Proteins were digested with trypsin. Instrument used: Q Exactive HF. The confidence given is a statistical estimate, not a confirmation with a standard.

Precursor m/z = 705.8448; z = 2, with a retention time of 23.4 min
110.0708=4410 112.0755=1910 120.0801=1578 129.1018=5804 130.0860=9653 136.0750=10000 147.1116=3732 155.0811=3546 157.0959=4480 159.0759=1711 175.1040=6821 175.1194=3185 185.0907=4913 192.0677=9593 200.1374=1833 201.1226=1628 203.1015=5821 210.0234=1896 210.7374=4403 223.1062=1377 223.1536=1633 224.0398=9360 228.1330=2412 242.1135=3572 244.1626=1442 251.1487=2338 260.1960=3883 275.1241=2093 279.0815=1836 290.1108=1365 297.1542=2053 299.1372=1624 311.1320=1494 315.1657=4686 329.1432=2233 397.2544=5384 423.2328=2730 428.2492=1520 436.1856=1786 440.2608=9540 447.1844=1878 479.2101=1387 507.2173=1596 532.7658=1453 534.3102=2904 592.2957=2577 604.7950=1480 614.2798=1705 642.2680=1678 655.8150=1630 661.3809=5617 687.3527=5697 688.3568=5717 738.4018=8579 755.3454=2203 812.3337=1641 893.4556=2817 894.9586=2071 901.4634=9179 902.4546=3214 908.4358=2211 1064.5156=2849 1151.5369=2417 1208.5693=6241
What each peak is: y(1) = 147.1116, y(2) = 260.1960, y(3) = 397.2544, y(4) = 534.3102, y(6) = 738.4018, y(7) = 901.4634, y(8) = 1064.5156, y(8)^2 = 532.7658, y(10) = 1208.5693, y(10)^2 = 604.7950, b(2) = 203.1015, y(1)-H2O = 129.1018, y(1)-NH3 = 130.0860, b(2)-H2O = 185.0907, b(3)-H2O = 242.1135, b(4)-H2O = 329.1432, a(2) = 175.1040, int. GFHH = 479.2101, Imm-H = 110.0708, Imm-F = 120.0801, Imm-Y = 136.0750
Peptide matches:
1) TTGSYYGFHHLK: secure, 99%
Modified residues: none | Calculated mass: 1409.6728 Da | Precursor mass error: +1.6 ppm